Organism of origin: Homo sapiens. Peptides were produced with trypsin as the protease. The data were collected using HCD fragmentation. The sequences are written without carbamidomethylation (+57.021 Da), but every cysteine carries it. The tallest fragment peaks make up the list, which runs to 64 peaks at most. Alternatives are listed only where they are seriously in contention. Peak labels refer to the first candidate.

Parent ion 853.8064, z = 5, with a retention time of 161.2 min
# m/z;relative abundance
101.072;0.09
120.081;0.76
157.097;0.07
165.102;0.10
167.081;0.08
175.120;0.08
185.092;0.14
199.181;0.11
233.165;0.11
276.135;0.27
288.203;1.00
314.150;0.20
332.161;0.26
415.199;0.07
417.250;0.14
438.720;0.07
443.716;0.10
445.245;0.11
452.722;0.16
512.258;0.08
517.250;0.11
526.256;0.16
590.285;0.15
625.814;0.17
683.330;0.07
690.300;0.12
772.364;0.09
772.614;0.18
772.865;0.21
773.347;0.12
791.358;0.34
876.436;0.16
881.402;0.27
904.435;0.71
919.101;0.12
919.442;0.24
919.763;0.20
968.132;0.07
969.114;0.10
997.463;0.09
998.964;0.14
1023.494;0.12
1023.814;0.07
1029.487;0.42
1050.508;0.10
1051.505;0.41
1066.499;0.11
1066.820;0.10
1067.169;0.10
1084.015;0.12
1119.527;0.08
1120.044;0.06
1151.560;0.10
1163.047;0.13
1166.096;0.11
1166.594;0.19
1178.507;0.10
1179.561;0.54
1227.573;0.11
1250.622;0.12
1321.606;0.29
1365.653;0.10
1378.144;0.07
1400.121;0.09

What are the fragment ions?
- 101.07: Q immonium
- 120.08: F immonium
- 157.10: int(PS-CO)
- 167.08: int(PS-H2O)
- 175.12: y1
- 185.09: int(PS)
- 276.14: int(FQ)
- 288.20: y2
- 314.15: int(PSF-H2O)
- 332.16: int(PSF)
- 443.72: b7-H2O^2+
- 445.25: int(PSFI)
- 452.72: b7^2+
- 517.25: b8-H2O^2+
- 526.26: b8^2+
- 590.29: b9^2+
- 625.81: y10^2+
- 683.33: y11^2+
- 690.30: b5
- 773.35: b6-H2O
- 791.36: b6
- 876.44: a7
- 881.40: y23^3+
- 904.44: b7
- 919.10: y24^3+
- 919.44: y24^3+ M+1
- 968.13: y25^3+
- 998.96: y16^2+
- 1029.49: y27^3+
- 1050.51: y8
- 1051.51: b8
- 1084.02: y18^2+
- 1119.53: y19^2+
- 1163.05: y20^2+
- 1179.56: b9
- 1227.57: y21^2+
- 1250.62: y10
- 1321.61: y23^2+
- 1365.65: y11
- 1378.14: y24^2+

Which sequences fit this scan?
FRCPETLFQPSFIGMESAGIHETTYN[+0.9840]SIMKCDIDIR (0.99)

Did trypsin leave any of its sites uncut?
The number of missed sites is 2: after R2 and K30.

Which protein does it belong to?
Actin, alpha skeletal muscle (ACTA1, P68133), residues 257 to 292 (not unique: other genes encoding it, 3).

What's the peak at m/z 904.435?
Assignment for m/z 904.435: b7, i.e. the first 7 residues (FRCPETL), charge 1+.